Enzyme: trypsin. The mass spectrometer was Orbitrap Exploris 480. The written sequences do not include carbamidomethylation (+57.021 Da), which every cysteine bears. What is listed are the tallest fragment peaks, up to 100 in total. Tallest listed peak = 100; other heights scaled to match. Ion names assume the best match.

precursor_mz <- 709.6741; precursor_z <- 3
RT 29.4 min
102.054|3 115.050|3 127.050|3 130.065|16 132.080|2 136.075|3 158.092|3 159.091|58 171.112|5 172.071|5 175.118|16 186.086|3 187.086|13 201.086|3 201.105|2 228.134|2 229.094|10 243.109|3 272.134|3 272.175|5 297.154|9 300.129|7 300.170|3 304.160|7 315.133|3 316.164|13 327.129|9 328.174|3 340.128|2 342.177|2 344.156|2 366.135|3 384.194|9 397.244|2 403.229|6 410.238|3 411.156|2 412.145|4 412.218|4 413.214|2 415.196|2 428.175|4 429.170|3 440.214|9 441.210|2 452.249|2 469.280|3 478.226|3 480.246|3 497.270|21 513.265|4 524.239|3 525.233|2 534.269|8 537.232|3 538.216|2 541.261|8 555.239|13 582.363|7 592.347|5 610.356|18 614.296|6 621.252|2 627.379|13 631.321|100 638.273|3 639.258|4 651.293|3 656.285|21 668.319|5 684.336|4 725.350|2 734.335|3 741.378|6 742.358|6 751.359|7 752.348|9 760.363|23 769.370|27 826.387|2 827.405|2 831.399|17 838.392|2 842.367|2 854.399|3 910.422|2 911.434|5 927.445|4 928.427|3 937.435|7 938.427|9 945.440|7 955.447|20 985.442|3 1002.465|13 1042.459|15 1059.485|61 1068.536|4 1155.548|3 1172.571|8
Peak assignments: 175.118 -> y1, 304.160 -> y2, 403.229 -> y3, 534.269 -> y4, 631.321 -> y5, 316.164 -> y5²⁺, 760.363 -> y6, 831.399 -> y7, 945.440 -> y8, 1002.465 -> y9, 1059.485 -> y10, 1172.571 -> y11, 428.175 -> b4, 541.261 -> b5, 656.285 -> b6, 769.370 -> b7, 955.447 -> b8, 1068.536 -> b9, 158.092 -> y1-NH3, 614.296 -> y5-NH3, 742.358 -> y6-H2O, 985.442 -> y9-NH3, 1042.459 -> y10-NH3, 1155.548 -> y11-NH3, 638.273 -> b6-H2O, 639.258 -> b6-NH3, 751.359 -> b7-H2O, 752.348 -> b7-NH3, 937.435 -> b8-H2O, 938.427 -> b8-NH3, 171.112 -> a2, 513.265 -> a5, 741.378 -> a7, 115.050 -> int GG, 172.071 -> int GN, 186.086 -> int NA, 201.086 -> int AE, 228.134 -> int NI, 229.094 -> int GGN, 243.109 -> int GNA, 272.175 -> int IW-CO, 300.129 -> int GGNA, 300.170 -> int IW, 327.129 -> int PDN, 342.177 -> int IGGN, 415.196 -> int DIW, 440.214 -> int PDNI, 555.239 -> int PDNID, 668.319 -> int PDNIDI, 102.054 -> Imm-E, 159.091 -> Imm-W
Leading candidate: TPDNIDIWIGGNAEPMVER [confident]
Elemental formula: C92H143N25O31S
Calculated monoisotopic mass: 2126.0103 Da
Share of listed intensity explained: 73%
Cleavages seen: 15 of 18
Order not shown by the fragments: T1-N4